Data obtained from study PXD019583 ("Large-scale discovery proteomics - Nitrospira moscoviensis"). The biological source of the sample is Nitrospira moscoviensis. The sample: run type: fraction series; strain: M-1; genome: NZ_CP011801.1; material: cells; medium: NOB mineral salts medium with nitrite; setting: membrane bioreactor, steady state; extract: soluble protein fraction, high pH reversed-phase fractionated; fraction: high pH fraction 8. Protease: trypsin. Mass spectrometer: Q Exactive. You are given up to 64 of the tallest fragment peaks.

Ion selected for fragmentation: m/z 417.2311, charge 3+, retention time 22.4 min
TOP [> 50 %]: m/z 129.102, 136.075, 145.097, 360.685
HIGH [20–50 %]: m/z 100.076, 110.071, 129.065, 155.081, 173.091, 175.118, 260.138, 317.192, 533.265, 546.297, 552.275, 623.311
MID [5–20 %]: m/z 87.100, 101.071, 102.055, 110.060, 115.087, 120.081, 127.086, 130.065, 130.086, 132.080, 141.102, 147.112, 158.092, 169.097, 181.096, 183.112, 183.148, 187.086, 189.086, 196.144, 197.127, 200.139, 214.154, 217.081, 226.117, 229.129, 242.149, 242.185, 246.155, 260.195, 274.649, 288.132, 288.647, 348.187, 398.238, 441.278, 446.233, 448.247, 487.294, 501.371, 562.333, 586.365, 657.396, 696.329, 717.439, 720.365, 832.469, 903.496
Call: AKQLLYSEAAR [99%]
Formula: C55H92N16O17; Mass error: -8.9 ppm; Explained intensity: 26%; Protein match: Chaperonin GroEL (groEL, A0A0K2G9S5); Species: Nitrospira moscoviensis; Residues the ladder does not order: A1-K2, Q3-L4
Explained peaks:
ion	m/z
Q immonium	101.071
E immonium	102.055
Y immonium	136.075
y1-NH3	158.092
y1	175.118
b2-NH3	183.112
b2	200.139
y2-NH3	229.129
y2	246.155
y3	317.192
b4	441.278
y4	446.233
y5	533.265
y6	696.329